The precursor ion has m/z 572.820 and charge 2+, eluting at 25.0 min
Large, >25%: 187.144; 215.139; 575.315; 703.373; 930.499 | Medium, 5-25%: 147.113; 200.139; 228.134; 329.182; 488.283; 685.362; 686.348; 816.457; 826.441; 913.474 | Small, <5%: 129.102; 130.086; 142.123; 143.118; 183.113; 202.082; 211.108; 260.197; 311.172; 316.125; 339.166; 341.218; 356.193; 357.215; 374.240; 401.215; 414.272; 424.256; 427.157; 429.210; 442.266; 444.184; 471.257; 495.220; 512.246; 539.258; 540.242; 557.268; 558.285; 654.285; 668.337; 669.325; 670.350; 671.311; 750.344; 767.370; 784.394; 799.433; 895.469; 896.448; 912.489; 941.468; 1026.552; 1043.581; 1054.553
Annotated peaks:
129.102  y1-18
130.086  y1-17
147.113  y1
187.144  a2
200.139  LN-28 internal
202.082  SN internal
215.139  b2
228.134  LN internal
260.197  y2
311.172  b3-18
316.125  SNN internal
329.182  b3
341.218  LNL internal
356.193  NLQ internal
357.215  y3-17
374.240  y3
414.272  a4
424.256  b4-18
429.210  SNNI internal
442.266  b4
444.184  QSNN internal
471.257  y4-17
488.283  y4
558.285  y5-17
575.315  y5
685.362  y6-18
686.348  y6-17
703.373  y6
799.433  y7-17
816.457  y7
912.489  y8-18
913.474  y8-17
930.499  y8
1026.552  y9-17
1043.581  y9
Proposed sequence: TLNLQSNNIK [0.99]
PTMs: none
Molecular formula: C48H85N15O17
Calculated monoisotopic mass: 1143.6248 Da
Bonds covered: 9 of 9
Protein's organism: Flavobacterium johnsoniae
Neutral mass: 1143.625 Da

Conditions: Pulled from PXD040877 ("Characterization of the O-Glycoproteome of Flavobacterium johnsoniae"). The sample was taken from Flavobacterium johnsoniae UW101. Proteolysis was carried out with trypsin. Spectra were acquired on Orbitrap Fusion Lumos.